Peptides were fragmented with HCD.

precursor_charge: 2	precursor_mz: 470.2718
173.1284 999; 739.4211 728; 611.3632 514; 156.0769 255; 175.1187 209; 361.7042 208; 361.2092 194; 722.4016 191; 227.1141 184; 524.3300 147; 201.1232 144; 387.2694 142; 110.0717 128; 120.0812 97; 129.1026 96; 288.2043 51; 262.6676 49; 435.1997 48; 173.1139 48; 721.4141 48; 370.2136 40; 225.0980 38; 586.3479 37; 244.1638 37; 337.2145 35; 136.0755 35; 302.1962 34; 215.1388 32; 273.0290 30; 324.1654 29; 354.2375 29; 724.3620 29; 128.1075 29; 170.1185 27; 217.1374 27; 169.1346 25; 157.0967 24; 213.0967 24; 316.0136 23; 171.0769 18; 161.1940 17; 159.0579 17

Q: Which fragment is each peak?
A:
- y1, 175.12
- y2, 288.20
- y3, 387.27
- y4, 524.33
- y4(2+), 262.67
- y5, 611.36
- y6, 739.42
- y6(2+), 370.21
- b2, 201.12
- y6-H2O, 721.41
- y6-H2O(2+), 361.21
- y6-NH3(2+), 361.70
- a2, 173.13
- internal-SH, 225.10
- internal-SHV, 324.17
- imm. H, 110.07

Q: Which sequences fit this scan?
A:
1. SIQSHVIR 0.99

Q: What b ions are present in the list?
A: b2.